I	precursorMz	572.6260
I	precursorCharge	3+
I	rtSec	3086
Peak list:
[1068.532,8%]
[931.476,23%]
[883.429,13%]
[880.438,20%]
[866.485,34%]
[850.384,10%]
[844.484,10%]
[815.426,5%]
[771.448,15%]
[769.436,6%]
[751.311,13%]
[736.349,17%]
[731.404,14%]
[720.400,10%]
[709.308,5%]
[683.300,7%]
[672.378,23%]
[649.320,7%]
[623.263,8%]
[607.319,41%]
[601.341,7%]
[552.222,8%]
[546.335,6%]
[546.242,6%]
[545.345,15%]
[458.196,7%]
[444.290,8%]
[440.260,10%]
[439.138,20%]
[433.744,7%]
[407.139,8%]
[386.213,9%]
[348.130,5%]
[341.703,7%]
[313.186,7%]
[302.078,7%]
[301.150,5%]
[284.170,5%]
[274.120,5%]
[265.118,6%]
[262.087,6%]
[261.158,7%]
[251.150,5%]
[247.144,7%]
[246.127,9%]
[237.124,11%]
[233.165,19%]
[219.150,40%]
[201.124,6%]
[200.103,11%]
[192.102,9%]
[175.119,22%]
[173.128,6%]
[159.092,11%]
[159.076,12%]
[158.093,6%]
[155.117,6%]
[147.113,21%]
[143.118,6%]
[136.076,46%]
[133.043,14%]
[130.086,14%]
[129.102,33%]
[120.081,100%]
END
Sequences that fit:
1. [Delta:H(2)C(2)]-DC[Carbamidomethyl]HLAQVPSHTVVAR: medium
Precursor neutral mass: 1714.856 Da
Assigned peaks: 133.043 (imm C(cam)), 158.093 (y1-NH3), 175.119 (y1), 302.078 (b2), 341.703 (y6(2+)), 433.744 (y8(2+)), 439.138 (b3), 444.290 (y4), 545.345 (y5), 552.222 (b4), 623.263 (b5), 751.311 (b6), 769.436 (y7), 850.384 (b7), 866.485 (y8)

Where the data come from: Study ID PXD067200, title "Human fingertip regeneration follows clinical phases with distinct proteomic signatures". The sample was sourced from Homo sapiens. Sample conditions: material: wound fluid; clinical group: fingertip amputation wound; treatment: silicone finger cap. The enzyme used for digestion was trypsin. Run on Q Exactive HF.